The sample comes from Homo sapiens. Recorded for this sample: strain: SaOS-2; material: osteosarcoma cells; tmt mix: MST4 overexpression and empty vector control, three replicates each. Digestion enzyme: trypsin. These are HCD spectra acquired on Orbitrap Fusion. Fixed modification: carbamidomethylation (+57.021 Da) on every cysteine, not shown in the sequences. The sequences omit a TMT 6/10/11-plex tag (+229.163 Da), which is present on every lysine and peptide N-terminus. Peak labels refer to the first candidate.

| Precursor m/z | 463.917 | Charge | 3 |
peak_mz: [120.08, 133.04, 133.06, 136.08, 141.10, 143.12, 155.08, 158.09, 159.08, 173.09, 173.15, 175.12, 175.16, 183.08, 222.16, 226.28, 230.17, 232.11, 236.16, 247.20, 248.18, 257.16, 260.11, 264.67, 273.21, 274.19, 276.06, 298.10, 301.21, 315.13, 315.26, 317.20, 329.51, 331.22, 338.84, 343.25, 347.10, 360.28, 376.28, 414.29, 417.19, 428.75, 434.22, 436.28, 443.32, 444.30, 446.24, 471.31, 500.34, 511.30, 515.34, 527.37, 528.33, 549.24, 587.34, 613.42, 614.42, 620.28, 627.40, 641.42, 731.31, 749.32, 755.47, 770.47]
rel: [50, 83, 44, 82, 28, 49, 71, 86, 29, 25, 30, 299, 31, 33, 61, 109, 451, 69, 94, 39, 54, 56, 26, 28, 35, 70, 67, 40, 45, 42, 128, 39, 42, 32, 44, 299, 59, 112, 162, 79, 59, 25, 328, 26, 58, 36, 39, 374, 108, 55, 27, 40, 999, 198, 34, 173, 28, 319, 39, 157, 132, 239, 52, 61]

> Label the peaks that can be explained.
y1 +R at 175.12, y2 +V at 274.19, y3 +C at 434.22, y4 +D at 549.24, y5 +A at 620.28, y6 +E at 749.32, b1 +L at 343.25, b2 +Q at 471.31, b3 +G at 528.33, b4 +L at 641.42, b5 +E at 770.47, y1-17 at 158.09, y2-17 at 257.16, y3-17 at 417.19, y6-18 at 731.31, b3-17 at 511.30, a1 at 315.26, a2 at 443.32, a3 at 500.34, a4 at 613.42, int. CV-28 at 232.11, int. CV at 260.11, int. DC at 276.06, int. ADC at 347.10, Imm-C(cam) at 133.04, cleaved tag at 230.17

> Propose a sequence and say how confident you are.
LQGLEADCVR
Confidence: 0.99

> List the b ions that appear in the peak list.
b1, b2, b3, b4 and b5.

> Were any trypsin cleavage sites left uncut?
None present.